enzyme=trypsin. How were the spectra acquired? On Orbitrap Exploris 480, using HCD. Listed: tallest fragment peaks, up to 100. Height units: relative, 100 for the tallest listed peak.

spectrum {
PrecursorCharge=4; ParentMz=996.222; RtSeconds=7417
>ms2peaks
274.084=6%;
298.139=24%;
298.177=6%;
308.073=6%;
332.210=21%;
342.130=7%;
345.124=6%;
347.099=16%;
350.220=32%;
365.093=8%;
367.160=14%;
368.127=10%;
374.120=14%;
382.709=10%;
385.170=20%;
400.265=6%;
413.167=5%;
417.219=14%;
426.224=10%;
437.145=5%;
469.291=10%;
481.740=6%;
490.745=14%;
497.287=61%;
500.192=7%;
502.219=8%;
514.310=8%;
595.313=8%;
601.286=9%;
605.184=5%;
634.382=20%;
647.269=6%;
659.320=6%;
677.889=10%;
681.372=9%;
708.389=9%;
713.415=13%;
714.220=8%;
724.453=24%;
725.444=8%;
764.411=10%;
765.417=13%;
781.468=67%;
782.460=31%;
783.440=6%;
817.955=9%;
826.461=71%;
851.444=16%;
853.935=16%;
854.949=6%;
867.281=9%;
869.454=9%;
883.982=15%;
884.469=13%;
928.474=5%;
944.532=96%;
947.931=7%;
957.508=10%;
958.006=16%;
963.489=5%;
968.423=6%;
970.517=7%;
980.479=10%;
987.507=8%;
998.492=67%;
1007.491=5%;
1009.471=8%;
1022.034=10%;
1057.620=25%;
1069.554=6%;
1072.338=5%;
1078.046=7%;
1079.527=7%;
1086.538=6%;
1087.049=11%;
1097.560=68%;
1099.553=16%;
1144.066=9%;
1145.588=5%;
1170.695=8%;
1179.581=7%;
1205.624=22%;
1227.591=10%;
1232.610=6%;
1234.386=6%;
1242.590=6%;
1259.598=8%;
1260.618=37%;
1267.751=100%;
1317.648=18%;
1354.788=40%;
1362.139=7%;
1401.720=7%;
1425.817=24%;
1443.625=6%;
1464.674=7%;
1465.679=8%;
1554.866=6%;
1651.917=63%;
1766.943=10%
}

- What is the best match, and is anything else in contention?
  {"HLVFPSTSEVYGM[Oxidation]C[Carbamidomethyl]ADEEFDPEASPLIYGPINKPR": "firm, 99%"}

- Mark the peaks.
  internal-PEA (298.139), internal-SPL (298.177), internal-M[Oxidation]C[Carbamidomethyl] (308.073), b3-H2O (332.210), internal-DPE (342.130), internal-C[Carbamidomethyl]AD (347.099), b3 (350.220), internal-GM[Oxidation]C[Carbamidomethyl] (365.093), internal-YGM[Oxidation] (368.127), internal-DEE (374.120), b7-H2O^2 (382.709), internal-PEAS (385.170), y3 (400.265), internal-DPEA (413.167), b8-H2O^2 (426.224), a4 (469.291), b9-H2O^2 (490.745), b4 (497.287), y4 (514.310), internal-PEASPL (595.313), internal-PSTSEV (601.286), y11^2 (634.382), b12^2 (659.320), y12^2 (677.889), b6 (681.372), y13^2 (713.415), y6 (724.453), b7-H2O (764.411), y7 (781.468), y15-NH3^2 (817.955), y15^2 (826.461), b8-H2O (851.444), b8 (869.454), y16^2 (883.982), y8 (944.532), y17^2 (957.508), y17^2 iso1 (958.006), b9-H2O (980.479), b9 (998.492), y18^2 (1022.034), y9 (1057.620), y19-NH3^2 (1078.046), y19^2 (1086.538), y19^2 iso1 (1087.049), b10 (1097.560), y20^2 (1144.066), y10 (1170.695), y21^2 (1179.581), y22^2 (1259.598), b11 (1260.618), y11 (1267.751), b12 (1317.648), y12 (1354.788), y13 (1425.817), b13 (1464.674), b13 iso1 (1465.679), y14 (1554.866), y15 (1651.917), y16 (1766.943)